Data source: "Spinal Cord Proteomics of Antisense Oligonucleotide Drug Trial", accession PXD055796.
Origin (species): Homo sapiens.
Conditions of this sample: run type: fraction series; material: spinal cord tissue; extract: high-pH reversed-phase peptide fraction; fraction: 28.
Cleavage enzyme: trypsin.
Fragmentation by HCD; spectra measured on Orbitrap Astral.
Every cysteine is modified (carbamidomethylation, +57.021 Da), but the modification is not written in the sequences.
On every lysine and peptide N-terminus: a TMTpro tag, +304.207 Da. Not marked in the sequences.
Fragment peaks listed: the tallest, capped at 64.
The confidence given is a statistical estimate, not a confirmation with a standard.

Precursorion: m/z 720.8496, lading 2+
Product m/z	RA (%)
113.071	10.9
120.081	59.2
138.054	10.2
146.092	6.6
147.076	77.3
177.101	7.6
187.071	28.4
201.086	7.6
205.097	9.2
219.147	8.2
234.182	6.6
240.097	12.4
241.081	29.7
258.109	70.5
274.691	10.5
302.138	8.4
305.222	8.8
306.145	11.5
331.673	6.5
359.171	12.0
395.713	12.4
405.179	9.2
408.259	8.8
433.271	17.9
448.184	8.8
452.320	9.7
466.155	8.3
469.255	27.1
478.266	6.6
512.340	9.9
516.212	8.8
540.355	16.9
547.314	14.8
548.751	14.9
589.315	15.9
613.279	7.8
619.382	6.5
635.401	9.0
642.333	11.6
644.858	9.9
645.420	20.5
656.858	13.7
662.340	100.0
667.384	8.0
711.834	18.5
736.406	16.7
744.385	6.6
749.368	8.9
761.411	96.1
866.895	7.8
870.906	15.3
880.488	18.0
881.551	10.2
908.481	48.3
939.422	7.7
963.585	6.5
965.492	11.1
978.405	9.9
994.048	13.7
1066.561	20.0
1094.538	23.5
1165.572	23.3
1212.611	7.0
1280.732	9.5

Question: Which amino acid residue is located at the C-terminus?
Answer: Glutamine, Q.

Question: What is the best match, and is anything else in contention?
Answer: QNDVFGEAEQ
Reliability: 99%

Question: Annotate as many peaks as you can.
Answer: y1+ 147.076, b1+ 433.271, b2+ 547.314, b3+ 662.340, b4+ 761.411, b5+ 908.481, b6+ 965.492, b7+ 1094.538, b8+ 1165.572, y2-H2O+ 258.109, b4-NH3+ 744.385, prec-H2O++ 711.834, internal FG-CO 177.101, internal GE 187.071, internal EA 201.086, internal FG 205.097, imm F 120.081

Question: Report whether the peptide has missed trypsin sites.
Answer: Count: 0.

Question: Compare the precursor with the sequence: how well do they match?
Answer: The theoretical value, m/z 720.8499, yields a relative error of -0.5 ppm.

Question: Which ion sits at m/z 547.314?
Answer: m/z 547.314 is due to b2+, that is, the first 2 residues (QN), charge 1+.